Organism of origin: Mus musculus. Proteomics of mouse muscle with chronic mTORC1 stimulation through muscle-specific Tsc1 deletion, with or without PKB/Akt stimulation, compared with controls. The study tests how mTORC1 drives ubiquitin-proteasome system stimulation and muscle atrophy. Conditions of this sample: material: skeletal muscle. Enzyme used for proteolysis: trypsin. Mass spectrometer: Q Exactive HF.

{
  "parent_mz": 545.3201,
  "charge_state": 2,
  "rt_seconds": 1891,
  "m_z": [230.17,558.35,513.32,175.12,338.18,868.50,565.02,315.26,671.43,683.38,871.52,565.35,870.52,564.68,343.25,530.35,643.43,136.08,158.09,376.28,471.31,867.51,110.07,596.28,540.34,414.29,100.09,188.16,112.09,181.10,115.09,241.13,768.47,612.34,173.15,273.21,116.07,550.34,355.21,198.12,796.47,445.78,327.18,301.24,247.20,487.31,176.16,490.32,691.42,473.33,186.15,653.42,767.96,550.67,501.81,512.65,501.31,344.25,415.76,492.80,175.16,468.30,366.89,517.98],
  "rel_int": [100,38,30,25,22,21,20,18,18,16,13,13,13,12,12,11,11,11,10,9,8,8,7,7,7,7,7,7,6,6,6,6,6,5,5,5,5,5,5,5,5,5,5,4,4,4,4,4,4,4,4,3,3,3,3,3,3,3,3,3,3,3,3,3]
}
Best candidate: [TMT6plex]-IAGSLPM[Oxidation]R, probability 99%
Modified residues: a TMT 6/10/11-plex tag on the N-terminus and oxidation on M7
Calculated monoisotopic mass: 1088.6215 Da
Explained intensity: 53%
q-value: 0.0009
Source protein: Titin (Ttn, A2ASS6)
Residues: 5024-5031
Stretches of unproven order: P6-M7
What each peak is:
- 112.09: immonium R-NH3
- 158.09: y1-NH3+
- 175.12: y1+
- 230.17: tag ion
- 315.26: a1+
- 343.25: b1+
- 355.21: y3-CH4SO+
- 414.29: b2+
- 468.30: y4-CH4SO+
- 471.31: b3+
- 513.32: p-CH4SO++
- 530.35: a4+
- 540.34: b4-H2O+
- 558.35: b4+
- 612.34: y6-CH4SO+
- 643.43: a5+
- 653.42: b5-H2O+
- 671.43: b5+
- 683.38: y7-CH4SO+